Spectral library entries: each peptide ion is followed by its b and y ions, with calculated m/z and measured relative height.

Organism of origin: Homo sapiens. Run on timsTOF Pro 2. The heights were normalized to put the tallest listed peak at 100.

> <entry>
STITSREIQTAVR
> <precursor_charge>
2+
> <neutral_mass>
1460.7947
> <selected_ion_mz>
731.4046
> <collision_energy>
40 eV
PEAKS
302.171 <78> = b3
646.352 <73> = b6
775.394 <14> = b7
816.457 <87> = y7
888.479 <89> = b8
1117.585 <84> = b10
1188.622 <100> = b11
1287.690 <82> = b12

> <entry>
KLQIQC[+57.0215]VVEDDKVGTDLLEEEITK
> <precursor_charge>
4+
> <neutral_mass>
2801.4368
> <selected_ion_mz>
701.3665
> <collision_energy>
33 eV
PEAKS
248.160 <28> = y2
306.197 <54> = b5^2+
361.245 <49> = y3
370.245 <35> = b3
483.329 <73> = b4
490.287 <71> = y4
611.388 <42> = b5
619.330 <66> = y5
748.372 <69> = y6
771.418 <100> = b6
795.417 <56> = y14^2+
861.456 <39> = y7
870.487 <60> = b7
917.452 <50> = y16^2+
966.986 <57> = y17^2+
969.555 <44> = b8
971.501 <44> = b17^2+
974.540 <41> = y8
1096.536 <48> = y19^2+
1098.598 <12> = b9
1213.625 <20> = b10
1247.637 <33> = y11
1328.651 <47> = b11
1474.800 <31> = y13

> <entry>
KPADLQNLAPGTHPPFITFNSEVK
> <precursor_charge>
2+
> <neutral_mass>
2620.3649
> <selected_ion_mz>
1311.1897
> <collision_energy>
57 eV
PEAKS
412.219 <62> = b4
653.362 <100> = b6
767.405 <80> = b7
880.489 <52> = b8
951.526 <98> = b9
1278.673 <81> = y11
1670.854 <58> = y15

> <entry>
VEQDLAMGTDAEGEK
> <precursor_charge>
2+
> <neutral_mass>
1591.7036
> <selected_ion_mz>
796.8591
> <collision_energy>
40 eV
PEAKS
333.177 <17> = y3
357.177 <71> = b3
462.219 <33> = y4
472.204 <58> = b4
533.257 <80> = y5
585.288 <53> = b5
648.284 <57> = y6
656.325 <30> = b6
749.331 <46> = y7
787.365 <22> = b7
806.353 <100> = y8
844.387 <31> = b8
937.393 <46> = y9
1008.430 <40> = y10
1121.514 <7> = y11
1236.541 <43> = y12
1364.600 <10> = y13

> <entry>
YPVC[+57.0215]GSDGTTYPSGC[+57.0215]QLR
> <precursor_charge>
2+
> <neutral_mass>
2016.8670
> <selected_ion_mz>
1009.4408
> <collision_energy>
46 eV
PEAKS
360.192 <37> = b3
416.262 <70> = y3
520.222 <100> = b4
577.244 <72> = b5
633.314 <59> = y5
664.276 <94> = b6
779.303 <13> = b7
817.398 <85> = y7
937.372 <99> = b9
980.462 <76> = y8
1081.510 <47> = y9
1201.483 <52> = b11
1239.579 <51> = y11

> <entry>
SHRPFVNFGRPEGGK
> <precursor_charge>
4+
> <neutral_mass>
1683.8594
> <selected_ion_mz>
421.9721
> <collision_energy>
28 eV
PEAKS
261.156 <86> = y3
313.164 <100> = b5^2+
381.199 <67> = b3
390.198 <82> = y4
419.720 <94> = b7^2+
424.225 <7> = y8^2+
478.252 <55> = b4
625.320 <43> = b5
643.352 <69> = y6
700.374 <46> = y7
724.389 <93> = b6
838.432 <94> = b7